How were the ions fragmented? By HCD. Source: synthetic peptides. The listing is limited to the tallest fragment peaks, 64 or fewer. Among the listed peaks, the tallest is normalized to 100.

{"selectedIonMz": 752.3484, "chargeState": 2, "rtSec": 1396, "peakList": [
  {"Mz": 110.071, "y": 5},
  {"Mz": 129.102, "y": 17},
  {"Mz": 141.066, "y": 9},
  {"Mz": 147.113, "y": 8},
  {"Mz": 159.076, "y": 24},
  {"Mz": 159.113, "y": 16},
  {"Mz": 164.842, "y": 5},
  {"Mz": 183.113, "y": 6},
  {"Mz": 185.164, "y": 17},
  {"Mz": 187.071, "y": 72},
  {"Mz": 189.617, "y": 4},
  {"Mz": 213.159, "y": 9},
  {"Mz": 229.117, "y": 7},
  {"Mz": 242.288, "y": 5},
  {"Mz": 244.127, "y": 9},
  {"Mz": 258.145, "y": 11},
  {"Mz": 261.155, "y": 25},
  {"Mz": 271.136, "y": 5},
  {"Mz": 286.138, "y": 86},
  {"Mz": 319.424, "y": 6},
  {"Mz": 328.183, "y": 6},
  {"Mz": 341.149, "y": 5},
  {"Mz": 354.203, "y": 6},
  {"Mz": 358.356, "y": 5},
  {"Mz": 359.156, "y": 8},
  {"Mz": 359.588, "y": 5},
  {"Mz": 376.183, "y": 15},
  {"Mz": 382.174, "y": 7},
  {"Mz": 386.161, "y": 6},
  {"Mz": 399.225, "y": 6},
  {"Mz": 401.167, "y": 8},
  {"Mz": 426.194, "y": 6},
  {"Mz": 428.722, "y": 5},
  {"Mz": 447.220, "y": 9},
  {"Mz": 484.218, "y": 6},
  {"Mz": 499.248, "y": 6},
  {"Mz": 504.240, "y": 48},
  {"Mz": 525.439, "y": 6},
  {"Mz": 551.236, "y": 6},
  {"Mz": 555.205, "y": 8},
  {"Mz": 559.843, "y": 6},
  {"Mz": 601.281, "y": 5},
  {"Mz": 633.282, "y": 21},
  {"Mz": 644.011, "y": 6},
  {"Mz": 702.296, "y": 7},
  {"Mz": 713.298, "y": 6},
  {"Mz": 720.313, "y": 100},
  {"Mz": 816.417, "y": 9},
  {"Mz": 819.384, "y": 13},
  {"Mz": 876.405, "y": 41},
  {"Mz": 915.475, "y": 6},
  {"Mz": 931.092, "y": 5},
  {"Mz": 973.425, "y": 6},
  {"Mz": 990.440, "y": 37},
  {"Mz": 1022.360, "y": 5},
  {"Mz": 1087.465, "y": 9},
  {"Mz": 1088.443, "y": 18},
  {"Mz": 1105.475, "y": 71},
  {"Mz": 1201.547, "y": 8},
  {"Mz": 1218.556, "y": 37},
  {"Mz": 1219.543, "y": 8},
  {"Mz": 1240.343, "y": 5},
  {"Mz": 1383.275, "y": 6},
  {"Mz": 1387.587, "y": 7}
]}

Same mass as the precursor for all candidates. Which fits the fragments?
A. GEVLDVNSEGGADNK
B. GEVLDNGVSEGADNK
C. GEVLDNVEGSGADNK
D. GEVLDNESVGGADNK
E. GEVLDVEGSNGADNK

GEVLDNGVSEGADNK, option B.

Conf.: 99%
Interpreted peaks:
| m/z | ion |
|---|---|
| 129.102 | y(1)-H2O |
| 147.113 | y(1) |
| 159.076 | a(2) |
| 185.164 | int(VL-CO) |
| 187.071 | b(2) |
| 213.159 | int(VL) |
| 229.117 | int(EV) |
| 244.127 | y(2)-NH3 |
| 258.145 | a(3) |
| 261.155 | y(2) |
| 286.138 | b(3) |
| 359.156 | y(3)-NH3 |
| 376.183 | y(3) |
| 399.225 | b(4) |
| 447.220 | y(4) |
| 504.240 | y(5) |
| 633.282 | y(6) |
| 702.296 | y(7)-H2O |
| 720.313 | y(7) |
| 819.384 | y(8) |
| 876.405 | y(9) |
| 973.425 | y(10)-NH3 |
| 990.440 | y(10) |
| 1087.465 | y(11)-H2O |
| 1088.443 | y(11)-NH3 |
| 1105.475 | y(11) |
| 1218.556 | y(12) |